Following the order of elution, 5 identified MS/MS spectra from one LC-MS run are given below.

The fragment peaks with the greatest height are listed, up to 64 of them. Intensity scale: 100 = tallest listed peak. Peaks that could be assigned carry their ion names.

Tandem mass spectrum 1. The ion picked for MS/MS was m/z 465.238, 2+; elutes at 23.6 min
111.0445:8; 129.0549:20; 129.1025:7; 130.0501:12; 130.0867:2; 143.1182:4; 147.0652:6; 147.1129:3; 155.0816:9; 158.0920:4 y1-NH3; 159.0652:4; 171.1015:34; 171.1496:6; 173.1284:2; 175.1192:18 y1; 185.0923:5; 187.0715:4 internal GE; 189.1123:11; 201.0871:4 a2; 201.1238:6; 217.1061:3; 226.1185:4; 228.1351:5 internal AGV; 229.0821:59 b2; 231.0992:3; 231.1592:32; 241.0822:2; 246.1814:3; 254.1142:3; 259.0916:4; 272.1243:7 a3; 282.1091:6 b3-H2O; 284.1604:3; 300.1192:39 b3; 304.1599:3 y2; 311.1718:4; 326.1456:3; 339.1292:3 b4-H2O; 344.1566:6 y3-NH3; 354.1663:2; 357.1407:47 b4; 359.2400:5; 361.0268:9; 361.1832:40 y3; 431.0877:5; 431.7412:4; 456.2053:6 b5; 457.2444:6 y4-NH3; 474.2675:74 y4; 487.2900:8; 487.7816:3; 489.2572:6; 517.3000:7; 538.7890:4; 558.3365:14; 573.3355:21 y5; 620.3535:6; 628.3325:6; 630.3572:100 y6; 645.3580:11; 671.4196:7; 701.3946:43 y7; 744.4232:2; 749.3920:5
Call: (ac)-GEAGVIGER, probability 0.99
Formula: C38H64N12O15
Calculated mass: 928.4614 Da
Measured neutral mass: 928.461 Da

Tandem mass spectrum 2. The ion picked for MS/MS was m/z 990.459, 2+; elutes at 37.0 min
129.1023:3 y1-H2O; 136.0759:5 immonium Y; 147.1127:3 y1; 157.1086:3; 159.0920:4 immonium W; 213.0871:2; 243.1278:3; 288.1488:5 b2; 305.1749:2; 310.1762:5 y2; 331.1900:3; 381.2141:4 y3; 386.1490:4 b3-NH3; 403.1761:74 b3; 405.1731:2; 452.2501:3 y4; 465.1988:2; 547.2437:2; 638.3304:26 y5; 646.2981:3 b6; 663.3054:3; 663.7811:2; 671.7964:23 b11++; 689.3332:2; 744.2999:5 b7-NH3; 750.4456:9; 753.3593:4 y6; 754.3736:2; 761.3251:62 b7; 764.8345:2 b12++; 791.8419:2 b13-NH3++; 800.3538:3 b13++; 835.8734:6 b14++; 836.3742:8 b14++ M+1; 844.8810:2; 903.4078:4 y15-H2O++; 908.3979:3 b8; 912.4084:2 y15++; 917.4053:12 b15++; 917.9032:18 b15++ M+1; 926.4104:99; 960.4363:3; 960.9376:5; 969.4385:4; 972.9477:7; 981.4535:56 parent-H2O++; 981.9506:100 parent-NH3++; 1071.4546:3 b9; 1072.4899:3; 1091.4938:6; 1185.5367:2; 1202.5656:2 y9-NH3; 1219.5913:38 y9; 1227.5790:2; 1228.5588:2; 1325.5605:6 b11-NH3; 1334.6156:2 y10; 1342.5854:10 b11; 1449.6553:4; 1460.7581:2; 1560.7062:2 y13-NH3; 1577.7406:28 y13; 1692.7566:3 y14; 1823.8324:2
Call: RMDGSVDFYRDWAAYK, probability 0.99
Formula: C89H126N24O26S
Calculated mass: 1978.8996 Da
Measured neutral mass: 1978.903 Da

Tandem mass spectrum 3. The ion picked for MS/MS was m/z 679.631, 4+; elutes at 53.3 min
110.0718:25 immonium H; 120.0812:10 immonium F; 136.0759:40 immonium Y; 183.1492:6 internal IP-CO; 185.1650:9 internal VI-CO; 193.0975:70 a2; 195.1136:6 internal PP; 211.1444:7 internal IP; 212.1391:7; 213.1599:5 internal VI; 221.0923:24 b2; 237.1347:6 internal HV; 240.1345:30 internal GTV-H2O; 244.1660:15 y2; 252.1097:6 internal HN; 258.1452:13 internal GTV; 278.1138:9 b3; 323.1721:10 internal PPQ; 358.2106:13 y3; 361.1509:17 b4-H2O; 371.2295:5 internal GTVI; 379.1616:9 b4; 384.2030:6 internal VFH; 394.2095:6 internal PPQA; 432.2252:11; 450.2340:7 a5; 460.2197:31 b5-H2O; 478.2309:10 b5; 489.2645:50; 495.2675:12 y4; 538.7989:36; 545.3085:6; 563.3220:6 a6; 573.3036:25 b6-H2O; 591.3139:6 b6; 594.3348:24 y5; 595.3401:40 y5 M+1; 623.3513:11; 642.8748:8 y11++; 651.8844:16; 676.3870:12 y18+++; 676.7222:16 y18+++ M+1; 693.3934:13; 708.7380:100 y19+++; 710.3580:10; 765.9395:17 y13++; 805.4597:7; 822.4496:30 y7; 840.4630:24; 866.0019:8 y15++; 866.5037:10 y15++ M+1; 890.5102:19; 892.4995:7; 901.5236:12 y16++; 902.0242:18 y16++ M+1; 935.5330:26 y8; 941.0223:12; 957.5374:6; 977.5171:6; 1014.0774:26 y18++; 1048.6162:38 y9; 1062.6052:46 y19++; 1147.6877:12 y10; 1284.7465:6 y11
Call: GYGTVIPPQASLVFHVLLIDVHNPK picked at isotope +1, probability 0.90
Formula: C128H200N32O33
Calculated mass: 2713.4956 Da
Measured neutral mass: 2714.495 Da (M+1 peak)

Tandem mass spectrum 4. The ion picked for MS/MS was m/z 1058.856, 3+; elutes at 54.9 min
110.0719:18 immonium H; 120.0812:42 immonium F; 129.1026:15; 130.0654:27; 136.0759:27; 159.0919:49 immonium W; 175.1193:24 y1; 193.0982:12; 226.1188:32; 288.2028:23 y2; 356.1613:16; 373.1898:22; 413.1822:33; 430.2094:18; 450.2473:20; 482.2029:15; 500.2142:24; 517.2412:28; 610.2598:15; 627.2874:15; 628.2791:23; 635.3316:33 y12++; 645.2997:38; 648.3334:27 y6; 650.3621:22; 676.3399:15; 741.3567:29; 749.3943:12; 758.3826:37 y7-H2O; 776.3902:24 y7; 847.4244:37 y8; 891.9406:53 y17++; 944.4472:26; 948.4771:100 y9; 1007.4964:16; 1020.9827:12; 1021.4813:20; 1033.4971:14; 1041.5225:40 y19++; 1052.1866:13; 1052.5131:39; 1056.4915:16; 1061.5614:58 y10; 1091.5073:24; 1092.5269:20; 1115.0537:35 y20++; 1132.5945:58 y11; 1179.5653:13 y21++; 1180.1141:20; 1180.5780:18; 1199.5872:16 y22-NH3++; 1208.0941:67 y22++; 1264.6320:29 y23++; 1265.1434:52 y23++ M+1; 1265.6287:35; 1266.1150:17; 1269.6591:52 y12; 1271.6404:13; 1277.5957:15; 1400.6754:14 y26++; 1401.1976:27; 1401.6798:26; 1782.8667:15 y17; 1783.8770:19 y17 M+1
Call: (ac)-QGFGSQLGEFWLGNDNIHALTAQGSSELR, probability 0.90
Formula: C139H208N40O46
Calculated mass: 3173.5166 Da
Measured neutral mass: 3173.546 Da

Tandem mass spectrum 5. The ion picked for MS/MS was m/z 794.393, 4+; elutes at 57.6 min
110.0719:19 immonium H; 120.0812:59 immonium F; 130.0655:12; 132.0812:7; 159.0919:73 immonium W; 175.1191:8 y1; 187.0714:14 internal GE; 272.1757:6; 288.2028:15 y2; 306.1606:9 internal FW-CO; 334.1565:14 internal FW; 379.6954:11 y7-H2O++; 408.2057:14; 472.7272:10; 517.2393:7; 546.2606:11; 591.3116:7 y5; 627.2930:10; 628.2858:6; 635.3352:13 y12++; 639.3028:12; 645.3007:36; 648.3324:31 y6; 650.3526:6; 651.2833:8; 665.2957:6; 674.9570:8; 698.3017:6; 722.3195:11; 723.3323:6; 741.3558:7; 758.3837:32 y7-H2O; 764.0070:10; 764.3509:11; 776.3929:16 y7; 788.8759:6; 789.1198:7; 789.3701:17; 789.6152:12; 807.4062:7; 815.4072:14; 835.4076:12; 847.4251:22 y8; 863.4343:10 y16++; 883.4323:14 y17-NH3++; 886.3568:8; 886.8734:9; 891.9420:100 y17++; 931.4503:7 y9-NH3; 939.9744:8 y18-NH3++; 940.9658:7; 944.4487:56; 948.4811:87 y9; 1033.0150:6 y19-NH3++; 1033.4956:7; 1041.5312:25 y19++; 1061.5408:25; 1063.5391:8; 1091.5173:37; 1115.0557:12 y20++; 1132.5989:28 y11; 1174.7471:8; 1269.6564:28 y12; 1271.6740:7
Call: (ac)-QGFGSQLGEFWLGNDNIHALTAQGSSELR, probability 0.90
Formula: C139H208N40O46
Calculated mass: 3173.5166 Da
Measured neutral mass: 3173.543 Da

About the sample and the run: Sample source (organism): Homo sapiens. Digest: trypsin. The fragmentation method was HCD.